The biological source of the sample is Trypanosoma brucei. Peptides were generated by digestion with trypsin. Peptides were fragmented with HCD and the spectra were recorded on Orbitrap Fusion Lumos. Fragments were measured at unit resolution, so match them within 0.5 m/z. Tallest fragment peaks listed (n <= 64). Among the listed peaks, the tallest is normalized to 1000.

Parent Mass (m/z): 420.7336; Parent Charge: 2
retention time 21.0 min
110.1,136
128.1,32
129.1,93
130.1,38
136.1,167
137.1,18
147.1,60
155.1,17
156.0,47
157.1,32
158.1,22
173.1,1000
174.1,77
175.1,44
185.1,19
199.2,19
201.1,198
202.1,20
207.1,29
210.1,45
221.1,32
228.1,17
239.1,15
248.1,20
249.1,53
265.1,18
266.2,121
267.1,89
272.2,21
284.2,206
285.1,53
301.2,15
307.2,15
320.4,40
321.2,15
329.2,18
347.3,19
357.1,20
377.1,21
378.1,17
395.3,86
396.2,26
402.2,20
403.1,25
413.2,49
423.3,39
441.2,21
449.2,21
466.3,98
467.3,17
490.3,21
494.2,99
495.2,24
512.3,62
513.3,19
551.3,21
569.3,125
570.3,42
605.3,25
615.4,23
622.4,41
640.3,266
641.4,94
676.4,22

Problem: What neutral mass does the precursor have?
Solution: The m/z less the proton mass (1.00728), all multiplied by 2, is 839.453 Da.

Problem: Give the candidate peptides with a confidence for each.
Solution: SLAGVEHK
Posterior probability: 99%

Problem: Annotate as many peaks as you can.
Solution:
imm H: 110.1
y1-H2O: 129.1
y1: 147.1
a2: 173.1
b2: 201.1
y2-H2O: 266.2
b3: 272.2
y2: 284.2
y3-H2O: 395.3
y3: 413.2
y4-H2O: 494.2
y4: 512.3
y4 isotope: 513.3
y5-H2O: 551.3
y5: 569.3
y5 isotope: 570.3
y6-H2O: 622.4
y6: 640.3
y6 isotope: 641.4
b7-H2O: 676.4

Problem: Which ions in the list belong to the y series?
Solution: y1, y2, y3, y4, y5 and y6.

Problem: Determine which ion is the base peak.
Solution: The m/z 173.1 peak is a2, meaning the first 2 residues (SL), charge 1+, minus CO.